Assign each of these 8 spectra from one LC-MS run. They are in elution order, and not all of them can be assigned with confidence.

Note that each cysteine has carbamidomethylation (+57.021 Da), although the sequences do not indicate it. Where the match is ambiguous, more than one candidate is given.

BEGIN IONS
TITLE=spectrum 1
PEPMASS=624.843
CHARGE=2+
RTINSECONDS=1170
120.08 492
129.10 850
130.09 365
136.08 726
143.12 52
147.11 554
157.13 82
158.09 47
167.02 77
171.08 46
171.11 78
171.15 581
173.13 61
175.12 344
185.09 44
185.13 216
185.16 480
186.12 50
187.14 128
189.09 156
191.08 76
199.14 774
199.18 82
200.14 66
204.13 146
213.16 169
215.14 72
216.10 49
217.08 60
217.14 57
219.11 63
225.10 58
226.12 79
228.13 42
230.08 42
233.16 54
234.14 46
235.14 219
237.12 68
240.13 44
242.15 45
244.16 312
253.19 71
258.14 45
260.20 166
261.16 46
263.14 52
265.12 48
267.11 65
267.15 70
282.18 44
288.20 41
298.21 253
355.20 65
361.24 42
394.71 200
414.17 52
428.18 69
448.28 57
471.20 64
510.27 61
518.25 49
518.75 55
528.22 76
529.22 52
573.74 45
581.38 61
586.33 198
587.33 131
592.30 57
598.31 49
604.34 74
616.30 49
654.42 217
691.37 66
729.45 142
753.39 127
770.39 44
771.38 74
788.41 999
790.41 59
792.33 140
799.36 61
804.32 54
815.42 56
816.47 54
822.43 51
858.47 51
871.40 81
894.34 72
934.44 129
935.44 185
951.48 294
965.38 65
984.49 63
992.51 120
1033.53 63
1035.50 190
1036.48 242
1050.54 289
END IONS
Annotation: y1 (147.11); y2 (260.20); y3 (361.24); y7 (788.41); y7^2 (394.71); y8 (951.48); y9 (1050.54); b2 (199.14); b3 (298.21); y1-H2O (129.10); y1-NH3 (130.09); y7-NH3 (771.38); a2 (171.15); PSNQ(deam) internal (428.18); imm Y (136.08)
Putative peptide: VVVYPSNQ(deam)TLK
Assignment confidence: about even, 55%
Runners-up: VVVYPSN(deam)QTLK, about even, 40%
The site of the modification is ambiguous.
Neutral mass: 1247.671 Da

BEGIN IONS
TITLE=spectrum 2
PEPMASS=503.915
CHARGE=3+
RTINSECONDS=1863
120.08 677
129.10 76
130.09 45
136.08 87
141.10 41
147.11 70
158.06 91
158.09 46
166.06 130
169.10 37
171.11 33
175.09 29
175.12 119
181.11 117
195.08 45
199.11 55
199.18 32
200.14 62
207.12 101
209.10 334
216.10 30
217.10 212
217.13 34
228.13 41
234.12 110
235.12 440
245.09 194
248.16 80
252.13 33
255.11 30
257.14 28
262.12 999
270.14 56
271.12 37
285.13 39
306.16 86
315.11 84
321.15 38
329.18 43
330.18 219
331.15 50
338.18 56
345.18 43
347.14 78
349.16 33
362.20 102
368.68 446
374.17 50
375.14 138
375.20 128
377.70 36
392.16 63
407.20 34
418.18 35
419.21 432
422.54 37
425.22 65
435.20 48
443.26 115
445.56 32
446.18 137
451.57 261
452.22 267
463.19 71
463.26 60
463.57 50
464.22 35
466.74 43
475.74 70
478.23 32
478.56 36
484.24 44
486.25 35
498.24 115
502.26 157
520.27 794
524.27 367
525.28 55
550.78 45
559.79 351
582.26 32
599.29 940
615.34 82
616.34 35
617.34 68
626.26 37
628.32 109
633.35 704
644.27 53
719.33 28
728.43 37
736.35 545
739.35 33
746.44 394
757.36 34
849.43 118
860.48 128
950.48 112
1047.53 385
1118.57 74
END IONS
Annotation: y1 (175.12); y2 (338.18); y3 (452.22); y4 (599.29); y5 (736.35); y5^2 (368.68); y6 (849.43); y6^2 (425.22); y7 (950.48); y7^2 (475.74); y8 (1047.53); y8^2 (524.27); y9 (1118.57); y9^2 (559.79); y10^2 (628.32); y10^3 (419.21); y11^3 (451.57); b1 (158.06); b2 (255.11); b3 (392.16); y1-NH3 (158.09); y2-NH3 (321.15); y3-NH3 (435.20); y5-NH3 (719.33); y7-H2O^2 (466.74); y9-H2O^2 (550.78); b3-NH3 (375.14); b4-NH3 (446.18); b6-NH3 (644.27); b7-NH3 (757.36); parent-NH3^3 (498.24); AP-CO internal (141.10); AP internal (169.10); PT-CO internal (171.11); HA-CO internal (181.11); PT internal (199.11); PH-CO internal (207.12); HA internal (209.10); PH internal (235.12); APT-H2O internal (252.13); HF-CO internal (257.14); APT internal (270.14); HF internal (285.13); PHA internal (306.16); HAPT internal (407.20); PHAPTI internal (617.34); imm F (120.08); imm Y (136.08)
Putative peptide: (carb)-NPHAPTIHFNYR
Assignment confidence: almost certain, 99%
Matched intensity: 56%; Backbone bonds with an ion: 11 of 11; Neutral mass: 1508.723 Da; Residues the ladder does not order: none
Another precursor seems to contribute: FNILGTNTK (2+), giving y1 (147.11); y2 (248.16); b2 (262.12); y3 (362.20); b3 (375.20); y5 (520.27); y6 (633.35); y7 (746.44); y8 (860.48)

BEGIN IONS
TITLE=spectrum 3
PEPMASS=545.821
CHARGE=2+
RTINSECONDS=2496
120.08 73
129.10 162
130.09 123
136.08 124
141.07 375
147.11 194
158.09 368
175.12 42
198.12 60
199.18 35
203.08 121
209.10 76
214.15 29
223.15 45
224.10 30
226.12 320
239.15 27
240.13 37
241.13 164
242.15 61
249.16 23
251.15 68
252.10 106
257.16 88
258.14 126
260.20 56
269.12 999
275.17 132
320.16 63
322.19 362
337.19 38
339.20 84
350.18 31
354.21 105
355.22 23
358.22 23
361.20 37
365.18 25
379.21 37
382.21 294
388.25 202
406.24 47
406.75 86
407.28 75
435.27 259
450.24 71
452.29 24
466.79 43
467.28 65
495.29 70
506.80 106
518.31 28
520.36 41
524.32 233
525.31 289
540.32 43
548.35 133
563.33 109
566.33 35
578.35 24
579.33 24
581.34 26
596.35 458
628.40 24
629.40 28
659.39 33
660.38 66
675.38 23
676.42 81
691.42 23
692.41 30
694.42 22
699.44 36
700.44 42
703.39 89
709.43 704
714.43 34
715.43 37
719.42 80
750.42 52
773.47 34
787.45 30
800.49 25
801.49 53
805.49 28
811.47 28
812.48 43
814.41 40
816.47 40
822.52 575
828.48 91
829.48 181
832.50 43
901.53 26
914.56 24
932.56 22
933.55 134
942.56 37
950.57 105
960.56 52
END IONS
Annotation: y1 (147.11); y2 (275.17); y3 (388.25); y4 (525.31); y5 (596.35); y6 (709.43); y6^2 (355.22); y7 (822.52); y8 (950.57); b1 (141.07); b2 (269.12); b3 (382.21); b4 (495.29); b5 (566.33); b6 (703.39); b7 (816.47); y1-H2O (129.10); y1-NH3 (130.09); y2-H2O (257.16); y2-NH3 (258.14); y5-NH3 (579.33); y6-NH3 (692.41); y7-NH3 (805.49); y8-NH3 (933.55); y8-NH3^2 (467.28); b2-NH3 (252.10); b3-NH3 (365.18); a2 (241.13); a3 (354.21); AH internal (209.10); QI-CO internal (214.15); HI-CO internal (223.15); QI internal (242.15); HI internal (251.15); IAH internal (322.19); HIQ internal (379.21); IIAH internal (435.27); AHIQ internal (450.24)
Putative peptide: (carb)-PQIIAHIQK
Assignment confidence: almost certain, 99%
Matched intensity: 63%; Backbone bonds with an ion: 8 of 8; Neutral mass: 1089.627 Da; Residues the ladder does not order: none

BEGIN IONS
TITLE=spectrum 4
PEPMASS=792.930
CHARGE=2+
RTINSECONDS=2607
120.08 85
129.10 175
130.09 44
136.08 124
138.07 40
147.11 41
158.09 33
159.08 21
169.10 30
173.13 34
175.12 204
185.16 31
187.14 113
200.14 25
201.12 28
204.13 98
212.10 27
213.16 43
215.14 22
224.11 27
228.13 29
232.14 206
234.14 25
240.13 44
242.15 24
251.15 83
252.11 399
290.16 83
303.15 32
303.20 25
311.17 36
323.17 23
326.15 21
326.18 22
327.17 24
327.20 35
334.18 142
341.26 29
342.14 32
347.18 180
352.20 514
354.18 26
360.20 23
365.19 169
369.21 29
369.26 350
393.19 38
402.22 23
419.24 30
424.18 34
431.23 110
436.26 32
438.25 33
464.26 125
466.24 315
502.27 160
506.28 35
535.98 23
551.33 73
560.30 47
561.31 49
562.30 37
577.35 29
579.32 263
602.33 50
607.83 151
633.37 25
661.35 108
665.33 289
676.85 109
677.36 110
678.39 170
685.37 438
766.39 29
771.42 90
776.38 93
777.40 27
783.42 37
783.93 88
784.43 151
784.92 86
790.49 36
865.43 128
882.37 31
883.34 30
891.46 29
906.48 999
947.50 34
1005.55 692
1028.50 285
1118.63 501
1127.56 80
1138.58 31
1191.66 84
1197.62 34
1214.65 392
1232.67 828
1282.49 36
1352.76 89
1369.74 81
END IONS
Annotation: y1 (175.12); y2 (232.14); y3 (360.20); y4 (431.23); y5 (502.27); y6 (665.33); y8 (906.48); y9 (1005.55); y10 (1118.63); y11 (1232.67); y12 (1369.74); y12^2 (685.37); b2 (215.14); b3 (352.20); b4 (466.24); b5 (579.32); b6 (678.39); y1-NH3 (158.09); y12-NH3^2 (676.85); b3-H2O (334.18); b5-H2O (561.31); b5-NH3 (562.30); a2 (187.14); a4 (438.25); a5 (551.33); LV-CO internal (185.16); NL-CO internal (200.14); LV internal (213.16); HN-CO internal (224.11); NL internal (228.13); IQ internal (242.15); LH internal (251.15); HN internal (252.11); NLV internal (327.20); LHN internal (365.19); HNLV internal (464.26); imm Y (136.08); y12-NH3^2 isotope (677.36)
Putative peptide: TLHNLVIQYAAQGR at M+1
Assignment confidence: highly likely, 90%
Matched intensity: 65%; Backbone bonds with an ion: 11 of 13; Neutral mass: 1583.845 Da (M+1 peak); Residues the ladder does not order: T1-L2, I7-Q8

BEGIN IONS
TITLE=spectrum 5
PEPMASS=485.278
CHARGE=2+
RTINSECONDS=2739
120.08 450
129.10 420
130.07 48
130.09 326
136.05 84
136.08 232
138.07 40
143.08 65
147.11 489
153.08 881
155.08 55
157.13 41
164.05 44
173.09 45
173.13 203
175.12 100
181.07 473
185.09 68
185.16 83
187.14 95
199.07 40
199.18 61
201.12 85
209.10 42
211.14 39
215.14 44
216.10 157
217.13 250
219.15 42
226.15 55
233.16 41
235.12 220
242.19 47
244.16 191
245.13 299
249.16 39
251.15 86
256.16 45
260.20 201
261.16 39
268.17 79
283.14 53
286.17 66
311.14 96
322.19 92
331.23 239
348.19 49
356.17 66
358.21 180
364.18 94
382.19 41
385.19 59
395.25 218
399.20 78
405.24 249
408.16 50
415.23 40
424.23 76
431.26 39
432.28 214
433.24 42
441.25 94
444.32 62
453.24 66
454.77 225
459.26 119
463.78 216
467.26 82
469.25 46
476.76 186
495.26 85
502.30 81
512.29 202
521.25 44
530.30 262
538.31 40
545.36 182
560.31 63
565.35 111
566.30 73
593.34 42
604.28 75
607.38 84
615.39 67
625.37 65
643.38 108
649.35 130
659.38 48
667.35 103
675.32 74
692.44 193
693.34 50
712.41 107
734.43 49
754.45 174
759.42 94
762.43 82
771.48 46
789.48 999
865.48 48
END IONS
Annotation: y1 (147.11); y2 (260.20); y3 (331.23); y4 (432.28); y5 (545.36); y6 (692.44); y7 (789.48); y7^2 (395.25); b1 (181.07); y1-H2O (129.10); y1-NH3 (130.09); y2-H2O (242.19); y7-H2O (771.48); a1 (153.08); parent-NH3^2 (476.76); LTA-H2O internal (268.17); LTA internal (286.17); PFL internal (358.21); FLTA internal (433.24); PFLT internal (459.26); PFLTA internal (530.30); PFLTAL internal (643.38); imm F (120.08)
Putative peptide: (carb)-HPFLTALK
Assignment confidence: almost certain, 99%
Matched intensity: 48%; Backbone bonds with an ion: 7 of 7; Neutral mass: 968.541 Da; Residues the ladder does not order: none

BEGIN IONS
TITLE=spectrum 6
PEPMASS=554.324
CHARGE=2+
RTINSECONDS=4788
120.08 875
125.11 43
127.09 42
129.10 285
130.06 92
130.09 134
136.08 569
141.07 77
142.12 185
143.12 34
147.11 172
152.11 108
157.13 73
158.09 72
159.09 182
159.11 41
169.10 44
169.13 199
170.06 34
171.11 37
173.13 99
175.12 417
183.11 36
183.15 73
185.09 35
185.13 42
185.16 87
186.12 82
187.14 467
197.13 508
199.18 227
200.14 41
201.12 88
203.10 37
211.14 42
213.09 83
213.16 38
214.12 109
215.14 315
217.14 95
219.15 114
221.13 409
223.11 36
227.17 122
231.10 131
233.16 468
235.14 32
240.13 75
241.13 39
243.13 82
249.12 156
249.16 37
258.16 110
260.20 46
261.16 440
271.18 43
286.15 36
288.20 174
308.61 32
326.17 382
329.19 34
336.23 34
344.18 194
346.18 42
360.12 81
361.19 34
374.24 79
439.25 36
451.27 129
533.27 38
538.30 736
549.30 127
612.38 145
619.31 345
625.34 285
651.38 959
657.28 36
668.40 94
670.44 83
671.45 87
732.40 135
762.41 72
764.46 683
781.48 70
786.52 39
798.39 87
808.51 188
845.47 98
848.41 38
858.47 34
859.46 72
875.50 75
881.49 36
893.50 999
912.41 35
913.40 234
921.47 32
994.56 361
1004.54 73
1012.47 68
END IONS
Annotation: y1 (175.12); y2 (288.20); y3 (451.27); y4 (538.30); y5 (651.38); y6 (764.46); y7 (893.50); y8 (994.56); b2 (215.14); b3 (344.18); y1-NH3 (158.09); y2-NH3 (271.18); y7-H2O (875.50); b2-H2O (197.13); b3-H2O (326.17); b4-H2O (439.25); a2 (187.14); LS-CO internal (173.13); LS-H2O internal (183.11); IL-CO internal (199.18); LS internal (201.12); TQ(deam)-CO internal (203.10); TQ(deam)-H2O internal (213.09); IL internal (227.17); TQ(deam) internal (231.10); Q(deam)I internal (243.13); imm Y (136.08)
Putative peptide: LTQ(deam)ILSYLR
Assignment confidence: almost certain, 99%
Matched intensity: 50%; Backbone bonds with an ion: 8 of 8; Neutral mass: 1106.633 Da; Residues the ladder does not order: none

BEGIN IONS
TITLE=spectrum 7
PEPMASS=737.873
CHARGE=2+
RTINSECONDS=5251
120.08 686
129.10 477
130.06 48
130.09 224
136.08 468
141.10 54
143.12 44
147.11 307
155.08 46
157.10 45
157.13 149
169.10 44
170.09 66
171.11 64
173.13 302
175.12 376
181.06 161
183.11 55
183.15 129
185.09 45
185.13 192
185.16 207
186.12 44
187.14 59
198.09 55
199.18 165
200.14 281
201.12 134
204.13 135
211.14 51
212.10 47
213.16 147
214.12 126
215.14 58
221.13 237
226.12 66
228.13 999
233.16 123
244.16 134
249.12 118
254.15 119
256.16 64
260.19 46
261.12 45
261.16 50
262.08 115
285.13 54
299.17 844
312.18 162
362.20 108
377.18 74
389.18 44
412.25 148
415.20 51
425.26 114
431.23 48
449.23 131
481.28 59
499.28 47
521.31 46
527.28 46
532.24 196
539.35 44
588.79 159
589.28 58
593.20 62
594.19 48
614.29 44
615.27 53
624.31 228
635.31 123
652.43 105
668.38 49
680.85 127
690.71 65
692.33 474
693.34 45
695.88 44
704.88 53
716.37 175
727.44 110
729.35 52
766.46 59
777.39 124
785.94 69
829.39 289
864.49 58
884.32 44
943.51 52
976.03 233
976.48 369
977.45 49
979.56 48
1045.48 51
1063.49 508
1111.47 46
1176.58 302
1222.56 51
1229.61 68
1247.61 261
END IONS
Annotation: y1 (147.11); y2 (204.13); y4 (362.20); y5 (449.23); y6 (635.31); y7 (692.33); y8 (829.39); y8^2 (415.20); y10 (1063.49); y10^2 (532.24); y11 (1176.58); y11^2 (588.79); y12 (1247.61); y12^2 (624.31); y13^2 (680.85); b2 (228.13); b3 (299.17); b4 (412.25); b5 (499.28); y1-H2O (129.10); y1-NH3 (130.09); y2-H2O (186.12); y10-H2O (1045.48); y12-H2O (1229.61); b5-H2O (481.28); a2 (200.14); parent-NH3^2 (729.35); LA-CO internal (157.13); LS-CO internal (173.13); LS-H2O internal (183.11); LA internal (185.13); LS internal (201.12); FH internal (285.13); imm F (120.08)
Putative peptide: (carb)-ALALSFHGWSGTGK
Assignment confidence: almost certain, 99%
Matched intensity: 57%; Backbone bonds with an ion: 12 of 13; Neutral mass: 1473.731 Da; Residues the ladder does not order: G11-T12

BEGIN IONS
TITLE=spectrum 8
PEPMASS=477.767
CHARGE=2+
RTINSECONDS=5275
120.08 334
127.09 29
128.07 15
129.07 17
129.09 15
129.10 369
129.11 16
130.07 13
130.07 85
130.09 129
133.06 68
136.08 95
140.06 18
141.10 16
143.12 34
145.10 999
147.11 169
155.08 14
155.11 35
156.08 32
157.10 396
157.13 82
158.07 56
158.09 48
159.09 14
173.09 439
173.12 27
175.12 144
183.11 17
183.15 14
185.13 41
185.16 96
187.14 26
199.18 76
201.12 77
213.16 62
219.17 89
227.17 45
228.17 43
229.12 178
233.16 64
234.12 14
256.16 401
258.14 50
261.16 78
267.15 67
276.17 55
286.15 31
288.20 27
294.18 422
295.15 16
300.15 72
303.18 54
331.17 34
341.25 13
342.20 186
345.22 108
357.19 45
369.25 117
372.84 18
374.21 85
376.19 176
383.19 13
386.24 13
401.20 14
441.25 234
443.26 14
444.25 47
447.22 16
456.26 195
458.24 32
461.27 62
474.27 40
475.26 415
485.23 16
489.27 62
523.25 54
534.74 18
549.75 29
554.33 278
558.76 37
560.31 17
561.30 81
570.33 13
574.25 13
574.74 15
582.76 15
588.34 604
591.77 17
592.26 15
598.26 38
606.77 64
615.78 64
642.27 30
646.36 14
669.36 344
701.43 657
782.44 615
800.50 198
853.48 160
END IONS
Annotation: y1 (147.11); y2 (294.18); y3 (441.25); y4 (554.33); y5 (669.36); y6 (782.44); y7 (853.48); b2 (173.09); b4 (401.20); y1-H2O (129.10); y1-NH3 (130.09); y2-H2O (276.17); b2-H2O (155.08); b4-H2O (383.19); a2 (145.10); ALN(deam) internal (300.15); LN(deam)L internal (342.20); N(deam)LF internal (376.19); LN(deam)LF internal (489.27); N(deam)LFF internal (523.25); imm F (120.08)
Putative peptide: TALN(deam)LFFK
Assignment confidence: almost certain, 99%
Matched intensity: 46%; Backbone bonds with an ion: 7 of 7; Neutral mass: 953.519 Da; Residues the ladder does not order: none

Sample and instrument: Sample from Homo sapiens. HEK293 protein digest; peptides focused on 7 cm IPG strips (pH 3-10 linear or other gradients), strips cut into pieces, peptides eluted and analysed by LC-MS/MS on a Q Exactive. Conditions of this sample: run type: fraction series; strain: HEK293; material: cells; dose: 1 mg peptide; fraction: 06. Proteins were digested with trypsin. The experiment used HCD for fragmentation.